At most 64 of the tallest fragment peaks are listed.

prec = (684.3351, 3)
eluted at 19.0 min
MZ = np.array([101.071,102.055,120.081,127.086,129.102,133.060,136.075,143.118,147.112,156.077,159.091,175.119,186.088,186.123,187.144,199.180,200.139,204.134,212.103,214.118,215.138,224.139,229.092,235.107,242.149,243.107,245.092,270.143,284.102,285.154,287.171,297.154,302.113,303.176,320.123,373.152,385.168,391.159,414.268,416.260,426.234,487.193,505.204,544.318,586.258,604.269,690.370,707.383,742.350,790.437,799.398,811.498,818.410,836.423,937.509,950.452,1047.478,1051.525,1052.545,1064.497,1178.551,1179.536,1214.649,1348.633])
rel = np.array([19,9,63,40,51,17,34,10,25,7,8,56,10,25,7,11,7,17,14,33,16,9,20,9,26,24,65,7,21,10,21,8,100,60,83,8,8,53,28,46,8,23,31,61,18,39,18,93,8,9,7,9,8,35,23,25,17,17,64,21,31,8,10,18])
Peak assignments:
m/z 101.071: imm. Q
m/z 102.055: imm. E
m/z 120.081: imm. F
m/z 136.075: imm. Y
m/z 175.119: y1
m/z 186.088: int AN
m/z 186.123: int NV-CO
m/z 214.118: int NV
m/z 229.092: int NN
m/z 235.107: a2
m/z 242.149: int QI
m/z 243.107: int GAN
m/z 245.092: b2-H2O
m/z 285.154: int ANV
m/z 302.113: b3-H2O
m/z 303.176: y2
m/z 320.123: b3
m/z 373.152: b4-H2O
m/z 391.159: b4
m/z 416.260: y3
m/z 487.193: b5-H2O
m/z 505.204: b5
m/z 544.318: y4
m/z 586.258: b6-H2O
m/z 604.269: b6
m/z 707.383: y5
m/z 742.350: b8-H2O
m/z 818.410: y6-H2O
m/z 836.423: y6
m/z 1047.478: y8-NH3
m/z 1178.551: y9
Leading candidate: (+27.99)-FSGANVVGLNNNEYQIQR
Match probability: 0.85
Could also be: none close
PTMs: formylation on the N-terminus | Mass error: -1.6 ppm | Matched intensity: 66% | Cleavages seen: 11 of 17 | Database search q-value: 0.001 | Source protein: Probable cycloartenol-C-24-methyltransferase 1 (smt1, Q54I98) | Observed mass: 2049.983 Da | Order taken from the database: F1-G3, V7-L9

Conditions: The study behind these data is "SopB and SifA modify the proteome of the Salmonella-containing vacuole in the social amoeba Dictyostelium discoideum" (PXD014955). The study's record names Dictyostelium discoideum and Salmonella enterica subsp. enterica serovar Typhimurium str. 14028S. The sample: fraction: gel slice 7. The digest was prepared with trypsin. Instrument = Q Exactive; fragmentation = HCD.